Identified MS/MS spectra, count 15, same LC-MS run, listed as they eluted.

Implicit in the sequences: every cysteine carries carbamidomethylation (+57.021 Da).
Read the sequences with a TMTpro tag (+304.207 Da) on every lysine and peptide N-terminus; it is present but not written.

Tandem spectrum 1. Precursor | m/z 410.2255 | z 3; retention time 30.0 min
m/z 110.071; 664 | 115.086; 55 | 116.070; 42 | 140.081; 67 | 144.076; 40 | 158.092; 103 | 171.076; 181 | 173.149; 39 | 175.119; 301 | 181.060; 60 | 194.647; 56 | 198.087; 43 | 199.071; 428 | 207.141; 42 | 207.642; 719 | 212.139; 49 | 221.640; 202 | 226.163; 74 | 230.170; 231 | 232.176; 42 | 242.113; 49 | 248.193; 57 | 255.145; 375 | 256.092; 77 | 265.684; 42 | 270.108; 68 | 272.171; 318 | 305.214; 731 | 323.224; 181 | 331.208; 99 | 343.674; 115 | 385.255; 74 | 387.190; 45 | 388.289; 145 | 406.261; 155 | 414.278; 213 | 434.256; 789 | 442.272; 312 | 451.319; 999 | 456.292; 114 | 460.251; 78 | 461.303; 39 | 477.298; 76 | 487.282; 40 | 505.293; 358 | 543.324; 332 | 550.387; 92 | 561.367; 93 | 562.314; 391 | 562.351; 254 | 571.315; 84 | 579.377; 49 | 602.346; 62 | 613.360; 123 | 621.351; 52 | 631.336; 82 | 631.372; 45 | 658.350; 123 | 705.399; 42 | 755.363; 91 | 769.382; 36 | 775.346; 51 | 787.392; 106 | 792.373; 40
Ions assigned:
175.12	y1+
272.17	y2+
385.26	y3+
456.29	y4+
543.32	y5+
658.35	y6+
787.39	y7+
442.27	b1+
221.64	b1++
571.32	b2+
343.67	b3++
387.19	b4++
158.09	y1-NH3+
255.15	y2-NH3+
769.38	y7-H2O+
755.36	b4-H2O+
414.28	a1+
110.07	imm H
305.21	cleaved tag
Best candidate: HEDSAIPR - high
Chemical formula: C46[13C]7H86N14[15N]2O17; Residues the ladder does not order: none

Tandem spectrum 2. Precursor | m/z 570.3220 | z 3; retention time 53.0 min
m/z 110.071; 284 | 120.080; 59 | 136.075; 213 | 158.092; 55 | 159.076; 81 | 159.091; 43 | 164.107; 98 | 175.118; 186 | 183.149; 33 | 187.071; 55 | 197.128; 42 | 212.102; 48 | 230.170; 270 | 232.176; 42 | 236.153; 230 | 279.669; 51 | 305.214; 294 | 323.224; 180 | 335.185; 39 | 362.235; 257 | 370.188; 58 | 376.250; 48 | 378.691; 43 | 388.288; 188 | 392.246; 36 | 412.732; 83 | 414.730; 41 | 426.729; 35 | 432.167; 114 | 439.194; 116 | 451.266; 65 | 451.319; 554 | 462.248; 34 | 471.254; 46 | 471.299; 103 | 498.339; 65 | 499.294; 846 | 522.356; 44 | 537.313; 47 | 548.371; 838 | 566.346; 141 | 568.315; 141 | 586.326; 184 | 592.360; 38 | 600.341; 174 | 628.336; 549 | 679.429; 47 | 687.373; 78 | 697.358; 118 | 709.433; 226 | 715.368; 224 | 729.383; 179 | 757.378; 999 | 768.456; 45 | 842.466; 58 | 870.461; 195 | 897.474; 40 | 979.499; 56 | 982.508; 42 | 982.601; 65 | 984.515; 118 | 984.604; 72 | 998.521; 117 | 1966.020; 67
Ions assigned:
451.32	y1+
548.37	y2+
768.46	y4+
362.24	b1+
499.29	b2+
628.34	b3+
757.38	b4+
870.46	b5+
471.25	b6++
998.52	b7+
370.19	b4-H2O++
426.73	b5-H2O++
462.25	b6-H2O++
471.30	a2+
600.34	a3+
729.38	a4+
842.47	a5+
110.07	imm H
136.08	imm Y
305.21	cleaved tag
Best candidate: GHEELAGYPK - high
Chemical formula: C65[13C]14H123N15[15N]4O22; Species: Mus musculus; Residues the ladder does not order: none

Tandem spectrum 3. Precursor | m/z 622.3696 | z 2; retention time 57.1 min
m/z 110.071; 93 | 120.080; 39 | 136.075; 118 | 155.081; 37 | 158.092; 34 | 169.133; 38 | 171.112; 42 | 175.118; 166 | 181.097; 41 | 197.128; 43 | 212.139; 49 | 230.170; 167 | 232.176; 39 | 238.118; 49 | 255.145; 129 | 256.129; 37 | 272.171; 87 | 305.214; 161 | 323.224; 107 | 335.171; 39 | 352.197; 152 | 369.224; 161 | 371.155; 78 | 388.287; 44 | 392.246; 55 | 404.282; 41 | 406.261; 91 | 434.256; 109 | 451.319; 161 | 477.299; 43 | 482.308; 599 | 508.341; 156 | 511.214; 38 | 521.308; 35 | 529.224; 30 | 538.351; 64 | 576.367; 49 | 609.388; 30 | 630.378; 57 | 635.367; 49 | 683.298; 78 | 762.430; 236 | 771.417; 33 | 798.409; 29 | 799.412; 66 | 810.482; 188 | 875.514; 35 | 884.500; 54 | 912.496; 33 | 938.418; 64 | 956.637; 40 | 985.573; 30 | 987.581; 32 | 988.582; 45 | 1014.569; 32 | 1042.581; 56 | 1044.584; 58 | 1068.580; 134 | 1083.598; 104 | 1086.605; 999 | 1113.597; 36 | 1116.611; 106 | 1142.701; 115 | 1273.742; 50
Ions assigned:
175.12	y1+
272.17	y2+
810.48	y8+
434.26	b1+
630.38	b3+
158.09	y1-NH3+
255.15	y2-NH3+
406.26	a1+
305.21	cleaved tag
Best candidate: EPVLAGTPR - fairly high
Chemical formula: C49[13C]7H95N13[15N]2O16; Residues the ladder does not order: P2-V3, L4-T7

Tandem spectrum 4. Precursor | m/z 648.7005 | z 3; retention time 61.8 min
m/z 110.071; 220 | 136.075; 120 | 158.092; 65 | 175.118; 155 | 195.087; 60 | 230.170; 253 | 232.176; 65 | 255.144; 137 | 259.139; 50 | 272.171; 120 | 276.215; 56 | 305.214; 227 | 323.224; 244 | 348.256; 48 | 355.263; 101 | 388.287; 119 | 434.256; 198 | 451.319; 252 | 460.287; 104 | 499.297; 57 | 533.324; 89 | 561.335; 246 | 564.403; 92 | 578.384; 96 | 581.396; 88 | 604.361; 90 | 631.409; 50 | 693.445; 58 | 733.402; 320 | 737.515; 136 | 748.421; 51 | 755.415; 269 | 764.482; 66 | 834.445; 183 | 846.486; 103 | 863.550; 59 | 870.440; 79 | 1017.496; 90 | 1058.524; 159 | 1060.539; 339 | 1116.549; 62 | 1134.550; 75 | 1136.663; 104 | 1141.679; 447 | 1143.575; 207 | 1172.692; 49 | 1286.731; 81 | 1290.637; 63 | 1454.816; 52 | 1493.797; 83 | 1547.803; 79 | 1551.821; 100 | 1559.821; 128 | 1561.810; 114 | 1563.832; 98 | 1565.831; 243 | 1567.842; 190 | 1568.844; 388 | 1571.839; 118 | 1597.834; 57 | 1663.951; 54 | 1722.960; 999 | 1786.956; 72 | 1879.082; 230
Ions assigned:
175.12	y1+
272.17	y2+
499.30	y4+
733.40	y6+
834.45	y7+
1060.54	y9+
737.52	b1+
1559.82	b8+
158.09	y1-NH3+
255.14	y2-NH3+
1143.58	y10-CH4SO+
305.21	cleaved tag
Best candidate: KM(ox)PETFSNLPR - high
Chemical formula: C74[13C]14H144N18[15N]4O24S; Species: Mus musculus; Residues the ladder does not order: P3-E4, F6-S7

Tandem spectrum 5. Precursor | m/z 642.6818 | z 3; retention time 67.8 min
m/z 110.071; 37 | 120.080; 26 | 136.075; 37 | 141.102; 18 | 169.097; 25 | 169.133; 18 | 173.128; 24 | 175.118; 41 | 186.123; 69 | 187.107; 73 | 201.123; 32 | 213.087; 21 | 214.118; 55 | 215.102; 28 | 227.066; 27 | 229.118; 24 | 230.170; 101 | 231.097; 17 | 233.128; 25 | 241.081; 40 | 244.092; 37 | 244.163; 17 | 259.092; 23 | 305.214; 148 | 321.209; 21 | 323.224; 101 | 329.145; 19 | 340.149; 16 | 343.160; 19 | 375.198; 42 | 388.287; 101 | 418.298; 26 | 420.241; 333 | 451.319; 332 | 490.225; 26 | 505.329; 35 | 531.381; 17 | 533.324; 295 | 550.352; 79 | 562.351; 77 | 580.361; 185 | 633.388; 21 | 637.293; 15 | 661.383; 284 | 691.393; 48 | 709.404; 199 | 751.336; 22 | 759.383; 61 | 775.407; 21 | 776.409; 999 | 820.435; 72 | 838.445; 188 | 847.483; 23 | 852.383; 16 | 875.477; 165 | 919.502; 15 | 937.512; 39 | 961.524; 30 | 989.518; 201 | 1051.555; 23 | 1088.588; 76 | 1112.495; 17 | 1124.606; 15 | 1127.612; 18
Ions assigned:
451.32	y1+
580.36	y2+
709.40	y3+
838.45	y4+
937.51	y5+
1051.56	y6+
420.24	b1+
533.32	b2+
661.38	b3+
776.41	b4+
875.48	b5+
989.52	b6+
1088.59	b7+
562.35	y2-H2O+
691.39	y3-H2O+
820.44	y4-H2O+
919.50	y5-H2O+
759.38	b4-NH3+
505.33	a2+
633.39	a3+
847.48	a5+
961.52	a6+
186.12	internal VN-CO
187.11	internal DV-CO
201.12	internal VE-CO
214.12	internal VN
215.10	internal DV
229.12	internal VE
231.10	internal EE-CO
241.08	internal EE-H2O
244.09	internal QD
259.09	internal EE
329.15	internal DVN
343.16	internal QDV
305.21	cleaved tag
Best candidate: DIQDVNVEEEK - high
Chemical formula: C70[13C]14H138N16[15N]4O30; Species: Mus musculus; Residues the ladder does not order: none

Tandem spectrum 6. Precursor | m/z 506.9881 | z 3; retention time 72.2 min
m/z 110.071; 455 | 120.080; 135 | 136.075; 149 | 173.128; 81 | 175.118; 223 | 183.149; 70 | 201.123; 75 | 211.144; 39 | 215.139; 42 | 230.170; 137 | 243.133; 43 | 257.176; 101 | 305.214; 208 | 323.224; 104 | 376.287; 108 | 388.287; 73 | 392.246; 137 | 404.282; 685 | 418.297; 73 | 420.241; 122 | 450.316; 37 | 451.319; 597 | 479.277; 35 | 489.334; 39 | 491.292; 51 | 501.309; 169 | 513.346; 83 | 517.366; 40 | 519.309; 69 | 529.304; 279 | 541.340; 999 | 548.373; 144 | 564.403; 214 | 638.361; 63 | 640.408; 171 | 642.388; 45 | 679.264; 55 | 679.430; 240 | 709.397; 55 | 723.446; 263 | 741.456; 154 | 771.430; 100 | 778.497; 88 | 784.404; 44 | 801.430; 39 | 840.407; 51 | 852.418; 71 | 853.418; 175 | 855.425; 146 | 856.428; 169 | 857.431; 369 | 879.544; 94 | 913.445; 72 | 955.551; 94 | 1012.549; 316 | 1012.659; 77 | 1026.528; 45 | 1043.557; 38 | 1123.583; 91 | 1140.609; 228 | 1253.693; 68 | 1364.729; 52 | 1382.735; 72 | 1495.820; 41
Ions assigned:
451.32	y1+
564.40	y2+
679.43	y3+
778.50	y4+
879.54	y5+
404.28	b1+
541.34	b2+
640.41	b3+
741.46	b4+
955.55	b6+
723.45	b4-H2O+
376.29	a1+
513.35	a2+
501.31	prec-NH3+++
173.13	internal VT-CO
201.12	internal VT
110.07	imm H
305.21	cleaved tag
Best candidate: VHVTVDLK - high
Chemical formula: C57[13C]14H121N13[15N]4O18; Species: Mus musculus; Residues the ladder does not order: none

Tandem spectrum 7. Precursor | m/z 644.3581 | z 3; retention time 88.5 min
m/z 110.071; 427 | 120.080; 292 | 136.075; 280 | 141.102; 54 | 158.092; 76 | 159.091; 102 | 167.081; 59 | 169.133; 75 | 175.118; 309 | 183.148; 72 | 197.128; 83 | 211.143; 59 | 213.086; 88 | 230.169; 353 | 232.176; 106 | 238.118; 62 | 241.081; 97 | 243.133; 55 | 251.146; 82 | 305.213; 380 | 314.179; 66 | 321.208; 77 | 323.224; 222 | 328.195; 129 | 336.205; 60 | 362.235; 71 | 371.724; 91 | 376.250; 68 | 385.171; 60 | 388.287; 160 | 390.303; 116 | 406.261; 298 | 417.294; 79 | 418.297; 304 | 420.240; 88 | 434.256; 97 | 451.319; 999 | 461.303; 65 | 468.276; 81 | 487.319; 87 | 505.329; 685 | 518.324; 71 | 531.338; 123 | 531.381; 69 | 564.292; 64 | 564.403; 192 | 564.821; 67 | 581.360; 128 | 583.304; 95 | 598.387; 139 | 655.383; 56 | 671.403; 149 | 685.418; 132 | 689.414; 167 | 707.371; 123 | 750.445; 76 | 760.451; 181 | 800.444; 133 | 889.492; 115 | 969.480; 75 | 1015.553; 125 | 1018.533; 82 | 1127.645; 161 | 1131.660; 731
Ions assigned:
451.32	y1+
598.39	y2+
685.42	y3+
800.44	y4+
406.26	b1+
505.33	b2+
689.41	b4+
760.45	b5+
889.49	b6+
1018.53	b7+
581.36	y2-NH3+
487.32	b2-H2O+
671.40	b4-H2O+
385.17	internal PSAE
120.08	imm F
305.21	cleaved tag
Best candidate: TVPSAEELDSFK - high
Chemical formula: C74[13C]14H141N15[15N]4O28; Species: Mus musculus; Residues the ladder does not order: P3-S4

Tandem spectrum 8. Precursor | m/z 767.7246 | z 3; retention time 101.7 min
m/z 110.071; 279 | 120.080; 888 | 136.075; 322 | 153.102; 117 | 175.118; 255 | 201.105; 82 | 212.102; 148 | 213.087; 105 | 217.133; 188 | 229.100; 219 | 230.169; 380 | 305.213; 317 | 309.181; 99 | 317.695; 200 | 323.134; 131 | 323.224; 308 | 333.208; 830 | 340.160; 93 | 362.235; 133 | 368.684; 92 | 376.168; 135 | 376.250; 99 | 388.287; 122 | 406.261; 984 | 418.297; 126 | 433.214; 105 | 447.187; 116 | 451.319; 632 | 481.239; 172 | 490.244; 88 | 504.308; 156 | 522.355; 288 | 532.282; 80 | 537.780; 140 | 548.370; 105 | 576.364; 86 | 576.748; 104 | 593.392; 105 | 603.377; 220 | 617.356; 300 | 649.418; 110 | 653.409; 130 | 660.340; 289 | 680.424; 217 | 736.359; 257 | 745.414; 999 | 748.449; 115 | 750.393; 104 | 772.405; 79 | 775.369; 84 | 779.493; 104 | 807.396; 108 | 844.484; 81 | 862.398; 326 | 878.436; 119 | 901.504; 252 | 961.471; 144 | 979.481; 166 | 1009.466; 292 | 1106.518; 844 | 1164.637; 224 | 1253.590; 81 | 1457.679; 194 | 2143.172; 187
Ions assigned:
175.12	y1+
433.21	y4+
532.28	y5+
660.34	y6+
775.37	y7+
862.40	y8+
1009.47	y9+
1106.52	y10+
1253.59	y11+
1457.68	y13+
406.26	b1+
617.36	b3+
745.41	b4+
844.48	b5+
901.50	b6+
212.10	internal PN
340.16	internal PNQ
447.19	internal PFSD
120.08	imm F
305.21	cleaved tag
Best candidate: TPNQVGFFPFSDQVGNSR - high
Chemical formula: C97[13C]7H154N26[15N]2O31; Species: Mus musculus; Residues the ladder does not order: P2-N3, G15-S17
Likely interfering peptide: ADMGGAATICSAIVSAAK/3 at m/z 768.08, with y1+ 451.32, y2+ 522.36, y3+ 593.39, y4+ 680.42, b5+ 736.36, y5+ 779.49, b6+ 807.40, b7+ 878.44, b8+ 979.48

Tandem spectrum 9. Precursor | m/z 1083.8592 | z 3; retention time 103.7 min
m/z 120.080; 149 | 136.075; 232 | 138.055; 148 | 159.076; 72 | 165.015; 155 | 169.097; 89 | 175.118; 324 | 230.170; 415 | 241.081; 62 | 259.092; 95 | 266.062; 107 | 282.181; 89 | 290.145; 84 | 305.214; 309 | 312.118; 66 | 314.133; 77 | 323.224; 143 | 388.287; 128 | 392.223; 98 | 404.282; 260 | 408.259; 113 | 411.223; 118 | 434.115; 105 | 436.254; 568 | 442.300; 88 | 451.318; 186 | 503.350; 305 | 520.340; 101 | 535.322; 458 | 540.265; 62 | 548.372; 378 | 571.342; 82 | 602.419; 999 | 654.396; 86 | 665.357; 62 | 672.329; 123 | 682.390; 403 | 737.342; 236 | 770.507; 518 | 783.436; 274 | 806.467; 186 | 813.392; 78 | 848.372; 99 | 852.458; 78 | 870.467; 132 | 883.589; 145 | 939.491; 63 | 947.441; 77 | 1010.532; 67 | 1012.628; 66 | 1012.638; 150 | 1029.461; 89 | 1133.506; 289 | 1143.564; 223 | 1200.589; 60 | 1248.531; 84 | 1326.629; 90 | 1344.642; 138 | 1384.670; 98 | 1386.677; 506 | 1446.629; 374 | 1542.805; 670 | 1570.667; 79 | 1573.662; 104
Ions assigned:
175.12	y1+
290.15	y2+
848.37	y7+
947.44	y8+
1133.51	y10+
1248.53	y11+
1446.63	y13+
404.28	b1+
503.35	b2+
602.42	b3+
770.51	b5+
883.59	b6+
1012.64	b7+
282.18	internal PAI
314.13	internal PTD
411.22	internal PAIE
540.27	internal PAIEE
120.08	imm F
305.21	cleaved tag
Best candidate: VVVPAIEEAEADEFPTDGEVTAQEEDR - high
Chemical formula: C133[13C]7H218N32[15N]2O54; Species: Mus musculus; Residues the ladder does not order: P4-A5, E8-F14, P15-T16, G18-E19, T21-E25

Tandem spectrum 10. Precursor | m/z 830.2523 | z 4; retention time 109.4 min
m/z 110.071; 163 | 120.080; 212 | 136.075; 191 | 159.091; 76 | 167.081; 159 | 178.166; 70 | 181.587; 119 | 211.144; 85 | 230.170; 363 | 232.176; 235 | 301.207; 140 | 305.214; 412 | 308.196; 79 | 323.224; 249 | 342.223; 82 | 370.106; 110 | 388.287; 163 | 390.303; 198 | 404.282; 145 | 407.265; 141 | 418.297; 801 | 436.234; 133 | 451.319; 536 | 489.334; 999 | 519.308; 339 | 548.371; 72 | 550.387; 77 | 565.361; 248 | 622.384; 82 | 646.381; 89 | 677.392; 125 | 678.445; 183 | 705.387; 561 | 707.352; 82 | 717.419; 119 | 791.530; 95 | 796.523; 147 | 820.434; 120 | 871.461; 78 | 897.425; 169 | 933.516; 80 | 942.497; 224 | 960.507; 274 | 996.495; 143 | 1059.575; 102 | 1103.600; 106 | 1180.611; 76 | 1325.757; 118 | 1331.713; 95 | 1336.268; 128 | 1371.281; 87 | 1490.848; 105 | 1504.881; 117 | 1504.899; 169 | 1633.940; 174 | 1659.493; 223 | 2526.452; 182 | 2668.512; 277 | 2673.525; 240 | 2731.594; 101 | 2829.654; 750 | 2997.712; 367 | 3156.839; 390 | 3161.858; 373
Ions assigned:
451.32	y1+
565.36	y2+
678.45	y3+
791.53	y4+
1504.90	y10+
1633.94	y11+
2829.65	y19+
418.30	b1+
489.33	b2+
796.52	b5+
390.30	a1+
1659.49	prec++
308.20	internal PPL
407.27	internal PPLV
305.21	cleaved tag
Best candidate: LAPPLVIKEDEIRESVEIINK - fairly high
Chemical formula: C132[13C]21H260N30[15N]6O43; Species: Mus musculus; Residues the ladder does not order: P3-L5, V6-D10, I12-E17

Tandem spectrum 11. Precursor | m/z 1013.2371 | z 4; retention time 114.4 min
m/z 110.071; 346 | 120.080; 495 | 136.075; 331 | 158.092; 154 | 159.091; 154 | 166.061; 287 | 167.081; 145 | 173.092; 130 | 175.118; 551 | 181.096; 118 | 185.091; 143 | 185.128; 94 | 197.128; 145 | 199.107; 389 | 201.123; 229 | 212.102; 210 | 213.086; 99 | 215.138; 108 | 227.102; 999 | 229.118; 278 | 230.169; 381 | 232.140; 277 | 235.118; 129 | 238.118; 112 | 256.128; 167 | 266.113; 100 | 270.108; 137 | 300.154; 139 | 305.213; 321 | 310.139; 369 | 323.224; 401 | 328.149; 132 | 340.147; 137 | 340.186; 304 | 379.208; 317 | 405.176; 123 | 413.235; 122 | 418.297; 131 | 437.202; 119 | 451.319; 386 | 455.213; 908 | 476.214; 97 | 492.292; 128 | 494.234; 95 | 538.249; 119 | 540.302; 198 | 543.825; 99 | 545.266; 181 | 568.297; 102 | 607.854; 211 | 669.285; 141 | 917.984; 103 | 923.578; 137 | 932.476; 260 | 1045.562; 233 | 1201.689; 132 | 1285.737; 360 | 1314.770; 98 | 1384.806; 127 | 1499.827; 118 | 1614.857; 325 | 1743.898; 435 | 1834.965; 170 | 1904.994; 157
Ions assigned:
175.12	y1+
379.21	y3+
494.23	y4+
923.58	b3+
543.83	b4++
607.85	b5++
1285.74	b6+
1384.81	b7+
1499.83	b8+
1614.86	b9+
1743.90	b10+
158.09	y1-NH3+
300.15	internal IDA
120.08	imm F
136.08	imm Y
305.21	cleaved tag
Best candidate: KADYQAVDDEIEANIEEIDANEEDIDDGFR - fairly high
Chemical formula: C160[13C]14H267N39[15N]4O67; Residues the ladder does not order: K1-D3, I11-D26, G28-F29

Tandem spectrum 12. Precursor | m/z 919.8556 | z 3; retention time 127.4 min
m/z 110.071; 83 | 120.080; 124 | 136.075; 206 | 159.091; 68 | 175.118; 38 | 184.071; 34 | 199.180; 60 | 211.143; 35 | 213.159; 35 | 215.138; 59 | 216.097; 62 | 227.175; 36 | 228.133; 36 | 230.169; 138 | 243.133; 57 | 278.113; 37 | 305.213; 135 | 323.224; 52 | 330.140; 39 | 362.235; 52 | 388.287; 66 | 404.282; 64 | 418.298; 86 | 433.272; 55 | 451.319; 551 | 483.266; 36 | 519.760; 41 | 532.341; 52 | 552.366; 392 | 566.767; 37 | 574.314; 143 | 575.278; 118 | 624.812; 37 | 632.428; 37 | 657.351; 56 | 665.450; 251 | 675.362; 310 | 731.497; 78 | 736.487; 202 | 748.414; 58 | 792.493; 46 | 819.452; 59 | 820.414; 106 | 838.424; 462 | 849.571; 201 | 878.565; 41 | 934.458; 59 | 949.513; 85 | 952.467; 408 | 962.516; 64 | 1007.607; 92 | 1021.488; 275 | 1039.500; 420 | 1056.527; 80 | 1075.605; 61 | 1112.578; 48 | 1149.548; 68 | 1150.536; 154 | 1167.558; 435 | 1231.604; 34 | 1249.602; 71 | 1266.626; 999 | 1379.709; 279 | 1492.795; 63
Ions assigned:
451.32	y1+
552.37	y2+
665.45	y3+
736.49	y4+
849.57	y5+
362.24	b1+
574.31	b3+
675.36	b4+
838.42	b5+
952.47	b6+
1039.50	b7+
1167.56	b8+
1266.63	b9+
1379.71	b10+
1492.80	b11+
657.35	b4-H2O+
820.41	b5-H2O+
934.46	b6-H2O+
1021.49	b7-H2O+
1149.55	b8-H2O+
1150.54	b8-NH3+
1249.60	b9-NH3+
199.18	internal LI-CO
213.16	internal VL
215.14	internal LT
216.10	internal SQ
227.18	internal LI
228.13	internal QV
243.13	internal IE
278.11	internal YN
330.14	internal NSQ
136.08	imm Y
305.21	cleaved tag
Best candidate: GPDTYNSQVLIESTVIALTK - high
Chemical formula: C111[13C]14H207N25[15N]4O39; Species: Mus musculus; Residues the ladder does not order: P2-D3, E12-V15

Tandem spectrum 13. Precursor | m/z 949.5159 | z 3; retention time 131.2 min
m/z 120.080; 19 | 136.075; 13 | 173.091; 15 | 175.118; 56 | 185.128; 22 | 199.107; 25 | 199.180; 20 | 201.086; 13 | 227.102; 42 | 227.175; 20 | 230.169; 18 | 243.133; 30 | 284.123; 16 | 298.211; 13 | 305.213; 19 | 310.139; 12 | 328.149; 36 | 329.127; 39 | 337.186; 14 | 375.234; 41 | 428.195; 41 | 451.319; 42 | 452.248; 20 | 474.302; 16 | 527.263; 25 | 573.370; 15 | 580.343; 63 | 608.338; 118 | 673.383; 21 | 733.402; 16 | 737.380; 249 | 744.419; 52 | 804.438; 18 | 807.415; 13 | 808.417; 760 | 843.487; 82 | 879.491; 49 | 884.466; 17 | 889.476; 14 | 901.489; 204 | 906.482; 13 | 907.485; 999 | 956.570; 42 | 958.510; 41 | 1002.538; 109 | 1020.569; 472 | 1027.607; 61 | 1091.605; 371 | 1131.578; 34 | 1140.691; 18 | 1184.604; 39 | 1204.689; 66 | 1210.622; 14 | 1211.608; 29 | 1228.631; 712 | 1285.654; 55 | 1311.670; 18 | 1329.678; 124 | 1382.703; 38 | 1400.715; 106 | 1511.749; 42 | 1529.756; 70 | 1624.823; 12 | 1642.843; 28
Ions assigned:
175.12	y1+
375.23	y3+
474.30	y4+
573.37	y5+
733.40	y6+
804.44	y7+
901.49	y8+
1002.54	y9+
1131.58	y10+
1228.63	y11+
1329.68	y12+
1400.72	y13+
1529.76	y14+
1642.84	y15+
452.25	b1+
608.34	b3+
737.38	b4+
808.42	b5+
907.49	b6+
1020.57	b7+
1091.61	b8+
1204.69	b9+
884.47	y8-NH3+
1210.62	y11-H2O+
1211.61	y11-NH3+
1311.67	y12-H2O+
1382.70	y13-H2O+
1511.75	y14-H2O+
1624.82	y15-H2O+
673.38	b4-CH4SO+
744.42	b5-CH4SO+
843.49	b6-CH4SO+
889.48	b6-H2O+
956.57	b7-CH4SO+
1027.61	b8-CH4SO+
1140.69	b9-CH4SO+
580.34	a3+
879.49	a6+
173.09	internal AT
185.13	internal IA
199.11	internal TP
199.18	internal LL-CO
201.09	internal EA
227.10	internal PE
227.18	internal LL
243.13	internal LE
298.21	internal IAL
310.14	internal TPE-H2O
328.15	internal TPE
329.13	internal PAC
428.20	internal PACV
527.26	internal PACVV
305.21	cleaved tag
Best candidate: M(ox)GVEAVIALLEATPETPACVVSLR - high
Chemical formula: C118[13C]7H213N29[15N]2O39S2; Species: Mus musculus; Residues the ladder does not order: G2-V3, S22-L23

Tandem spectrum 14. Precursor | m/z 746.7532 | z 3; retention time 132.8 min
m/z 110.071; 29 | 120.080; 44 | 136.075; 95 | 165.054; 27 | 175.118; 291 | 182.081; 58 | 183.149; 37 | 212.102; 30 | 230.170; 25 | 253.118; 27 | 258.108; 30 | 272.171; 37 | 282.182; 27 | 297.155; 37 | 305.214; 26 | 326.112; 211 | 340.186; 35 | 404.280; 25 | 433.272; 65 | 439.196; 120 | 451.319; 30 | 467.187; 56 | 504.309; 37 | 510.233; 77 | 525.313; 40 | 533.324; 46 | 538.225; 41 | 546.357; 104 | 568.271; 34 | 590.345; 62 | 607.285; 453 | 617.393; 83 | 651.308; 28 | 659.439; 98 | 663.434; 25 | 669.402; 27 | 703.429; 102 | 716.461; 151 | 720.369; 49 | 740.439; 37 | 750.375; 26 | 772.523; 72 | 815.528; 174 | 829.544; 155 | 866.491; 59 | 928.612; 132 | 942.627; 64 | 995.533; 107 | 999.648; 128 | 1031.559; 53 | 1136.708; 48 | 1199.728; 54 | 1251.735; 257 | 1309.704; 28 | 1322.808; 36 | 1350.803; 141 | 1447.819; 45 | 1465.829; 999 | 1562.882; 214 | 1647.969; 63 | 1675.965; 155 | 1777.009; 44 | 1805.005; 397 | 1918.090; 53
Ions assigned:
175.12	y1+
272.17	y2+
669.40	y6+
740.44	y7+
1031.56	y9+
404.28	b1+
590.35	b3+
703.43	b4+
866.49	b5+
995.53	b6+
136.08	imm Y
305.21	cleaved tag
Best candidate: VADLYELVQYAGNIIPR - fairly high
Chemical formula: C97[13C]7H165N23[15N]2O29; Species: Mus musculus; Residues the ladder does not order: A2-D3, L7-V8, Q9-Y10, G12-I15

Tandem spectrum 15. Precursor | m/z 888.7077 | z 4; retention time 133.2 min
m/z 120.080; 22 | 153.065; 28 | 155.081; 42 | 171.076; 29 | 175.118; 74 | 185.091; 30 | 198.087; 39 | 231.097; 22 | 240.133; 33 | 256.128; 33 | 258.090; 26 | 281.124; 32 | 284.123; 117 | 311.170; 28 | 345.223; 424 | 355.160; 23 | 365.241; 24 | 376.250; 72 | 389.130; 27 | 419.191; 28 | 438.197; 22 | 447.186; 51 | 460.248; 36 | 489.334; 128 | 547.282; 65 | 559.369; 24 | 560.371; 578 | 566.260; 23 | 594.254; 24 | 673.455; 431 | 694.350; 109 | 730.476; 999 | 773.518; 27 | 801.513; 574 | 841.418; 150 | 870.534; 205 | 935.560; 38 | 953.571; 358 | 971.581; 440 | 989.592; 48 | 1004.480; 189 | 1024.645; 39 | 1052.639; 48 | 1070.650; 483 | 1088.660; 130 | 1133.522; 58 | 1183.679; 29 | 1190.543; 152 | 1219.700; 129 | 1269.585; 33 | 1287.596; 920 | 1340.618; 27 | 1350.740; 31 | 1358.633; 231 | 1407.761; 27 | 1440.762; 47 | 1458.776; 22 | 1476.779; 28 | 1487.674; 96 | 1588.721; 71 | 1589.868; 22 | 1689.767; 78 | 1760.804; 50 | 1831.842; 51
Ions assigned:
175.12	y1+
345.22	y3+
460.25	y4+
547.28	y5+
694.35	y6+
841.42	y7+
1004.48	y8+
1133.52	y9+
1190.54	y10+
1287.60	y11+
1358.63	y12+
1487.67	y13+
1588.72	y14+
1689.77	y15+
1760.80	y16+
1831.84	y17+
376.25	b1+
489.33	b2+
560.37	b3+
673.46	b4+
730.48	b5+
801.51	b6+
989.59	b8+
1088.66	b9+
1219.70	b10+
1350.74	b11+
1407.76	b12+
1269.59	y11-H2O+
1340.62	y12-H2O+
870.53	b7-H2O+
971.58	b8-H2O+
1070.65	b9-H2O+
1476.78	b13-H2O+
1589.87	b14-H2O+
773.52	a6+
155.08	internal PG
231.10	internal TE
284.12	internal PGE
355.16	internal EAPG
419.19	internal STVM
447.19	internal PGEY
594.25	internal PGEYF
120.08	imm F
Best candidate: ALALGASTVMMGSLLAATTEAPGEYFFSDGIR - high
Chemical formula: C152[13C]7H252N36[15N]2O49S2; Species: Mus musculus; Residues the ladder does not order: S7-T8, S13-L15, G30-I31

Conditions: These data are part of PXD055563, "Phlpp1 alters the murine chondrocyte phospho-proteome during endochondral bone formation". The analysed material came from Mus musculus. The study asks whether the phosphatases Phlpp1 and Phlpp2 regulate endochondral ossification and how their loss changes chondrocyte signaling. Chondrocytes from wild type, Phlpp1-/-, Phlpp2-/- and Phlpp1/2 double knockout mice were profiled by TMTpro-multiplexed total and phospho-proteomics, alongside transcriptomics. Conditions of this sample: material: chondrocytes; extract: total protein (unenriched); fraction: 11. The protein sample was treated with trypsin for digestion. Instrument for these spectra: Orbitrap Fusion Lumos.